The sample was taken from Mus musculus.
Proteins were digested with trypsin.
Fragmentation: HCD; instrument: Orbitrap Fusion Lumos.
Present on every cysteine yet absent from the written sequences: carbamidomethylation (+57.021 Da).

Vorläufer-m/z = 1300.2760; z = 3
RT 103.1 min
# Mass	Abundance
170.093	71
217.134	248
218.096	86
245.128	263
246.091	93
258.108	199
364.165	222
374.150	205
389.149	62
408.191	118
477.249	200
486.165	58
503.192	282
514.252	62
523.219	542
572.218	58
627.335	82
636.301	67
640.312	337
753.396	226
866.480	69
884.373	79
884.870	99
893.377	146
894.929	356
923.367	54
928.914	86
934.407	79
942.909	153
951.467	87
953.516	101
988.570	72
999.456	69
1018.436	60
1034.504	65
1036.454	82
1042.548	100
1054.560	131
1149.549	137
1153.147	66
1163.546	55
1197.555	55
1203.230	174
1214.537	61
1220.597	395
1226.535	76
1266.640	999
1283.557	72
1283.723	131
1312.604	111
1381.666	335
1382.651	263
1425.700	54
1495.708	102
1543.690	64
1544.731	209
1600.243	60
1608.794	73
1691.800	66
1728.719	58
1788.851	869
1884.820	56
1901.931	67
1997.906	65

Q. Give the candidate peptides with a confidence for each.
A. NMQEPIALHEM(+15.99)DTSN(+0.98)GVLLPFYDPDTSIIYLCGK (prob. 90%)

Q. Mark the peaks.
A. y11 (1266.640) | y15 (1788.851) | int. PFYD (523.219) | y15 2+ (894.929) | y5 (640.312) | y12 (1381.666) | b4 (503.192) | int. PF (245.128) | int. PF-CO (217.134) | y6 (753.396) | y3 (364.165) | y13 (1544.731) | b3 (374.150) | y4 (477.249) | int. QE (258.108) | b17 2+ (942.909) | b16 2+ (893.377) | y9 (1054.560) | int. PFY (408.191) | y8 (953.516) | b16-H2O 2+ iso1 (884.870) | b2 (246.091) | y16 2+ (951.467) | a2 (218.096) | int. PDTSII (627.335) | b16-H2O 2+ (884.373) | b18 2+ (999.456) | y7 (866.480) | y16 (1901.931) | y14 (1691.800) | b9 (1034.504) | b18 (1997.906) | int. PDTSI (514.252) | int. MQE (389.149) | b15 (1728.719) | b4-NH3 (486.165) | b17 (1884.820) | b10 (1163.546)

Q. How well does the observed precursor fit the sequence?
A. The calculated m/z is 1300.2790, so the error is -2.3 ppm.

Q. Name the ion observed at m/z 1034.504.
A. m/z 1034.504 = b9; the first 9 residues (NMQEPIALH), charge 1+.

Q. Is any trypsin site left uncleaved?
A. Zero.

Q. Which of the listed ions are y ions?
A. y3, y4, y5, y6, y7, y8, y9, y11, y12, y13, y14, y15 and y16.